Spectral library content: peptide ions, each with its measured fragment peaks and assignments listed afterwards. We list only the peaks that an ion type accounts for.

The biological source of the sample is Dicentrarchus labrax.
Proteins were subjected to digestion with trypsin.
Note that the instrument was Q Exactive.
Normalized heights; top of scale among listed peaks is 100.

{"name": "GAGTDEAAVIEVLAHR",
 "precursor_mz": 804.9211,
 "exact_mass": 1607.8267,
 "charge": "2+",
 "mz": [175.119, 186.087, 201.087, 217.081, 230.113, 245.077, 287.135, 312.178, 316.114, 383.215, 387.152, 496.300, 513.194, 531.203, 584.230, 595.368, 602.242, 655.266, 673.278, 724.410, 754.332, 837.493, 936.562, 1007.601, 1078.637, 1207.684, 1322.708],
 "rel_int": [23, 6, 6, 6, 7, 6, 10, 16, 8, 17, 6, 19, 14, 7, 16, 24, 6, 11, 11, 41, 10, 100, 78, 85, 44, 13, 17],
 "annotation": ["y_1", "b_3", "int(EA)", "int(TD)", "int(AGT)", "int(DE)", "b_4", "y_2", "int(DEA)", "y_3", "int(DEAA)", "y_4", "b_6-H2O", "b_6", "b_7-H2O", "y_5", "b_7", "b_8-H2O", "b_8", "y_6", "b_9-H2O", "y_7", "y_8", "y_9", "y_10", "y_11", "y_12"]}
Confidence: 0.99

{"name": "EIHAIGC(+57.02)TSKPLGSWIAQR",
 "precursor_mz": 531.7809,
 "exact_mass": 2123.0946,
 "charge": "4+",
 "mz": [159.092, 175.119, 183.149, 200.103, 209.103, 211.144, 215.139, 243.134, 268.165, 286.151, 303.177, 355.197, 357.187, 362.182, 374.214, 380.192, 433.219, 451.230, 487.298, 546.304, 564.314, 621.335, 673.379, 781.365, 1027.570],
 "rel_int": [55, 26, 13, 7, 7, 7, 14, 4, 7, 7, 12, 6, 5, 13, 100, 19, 11, 21, 54, 6, 13, 5, 7, 4, 4],
 "annotation": ["immonium W", "y_1", "int(PL-CO)", "int(AQ)", "int(HA)", "int(PL)", "a_2", "b_2", "int(PLG)", "y_2-NH3", "y_2", "int(PLGS)", "y_3-NH3", "b_3-H2O", "y_3", "b_3", "b_4-H2O", "b_4", "y_4", "b_5-H2O", "b_5", "b_6", "y_5", "b_7", "y_9"]}
Confidence: 0.99

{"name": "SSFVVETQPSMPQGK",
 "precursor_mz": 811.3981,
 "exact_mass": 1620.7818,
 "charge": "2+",
 "mz": [120.081, 147.113, 247.145, 304.129, 322.139, 412.220, 421.209, 429.246, 744.370, 855.405, 973.477, 1102.519, 1201.596],
 "rel_int": [67, 12, 14, 49, 40, 14, 25, 100, 77, 15, 14, 20, 25],
 "annotation": ["immonium F", "y_1", "int(FV)", "b_3-H2O", "b_3", "y_4-NH3", "b_4", "y_4", "y_7", "y_8-NH3", "y_9", "y_10", "y_11"]}
Confidence: 0.99

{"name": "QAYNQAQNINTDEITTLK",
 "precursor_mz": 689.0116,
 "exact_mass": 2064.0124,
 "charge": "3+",
 "mz": [147.113, 172.108, 200.103, 200.139, 216.098, 217.081, 228.134, 243.109, 260.197, 278.113, 314.146, 361.244, 363.167, 442.203, 462.292, 477.209, 575.376, 587.257, 588.239, 605.267, 658.292, 659.277, 676.304, 704.418, 787.342, 819.446, 900.393, 901.383, 920.492, 1016.529, 1017.515, 1034.536],
 "rel_int": [33, 18, 43, 29, 14, 14, 18, 33, 21, 19, 18, 35, 20, 15, 65, 32, 28, 28, 48, 36, 22, 36, 21, 31, 15, 33, 21, 26, 47, 21, 36, 100],
 "annotation": ["y_1", "a_2", "b_2", "int(NI-CO)", "int(NT)", "int(TD)", "int(NI)", "int(NQ)", "y_2", "int(YN)", "int(NQA)", "y_3", "b_3", "int(NQAQ)", "y_4", "b_4", "y_5", "b_5-H2O", "b_5-NH3", "b_5", "b_6-H2O", "b_6-NH3", "b_6", "y_6", "b_7-NH3", "y_7", "b_8-H2O", "b_8-NH3", "y_8", "y_9-H2O", "y_9-NH3", "y_9"]}
Confidence: 0.99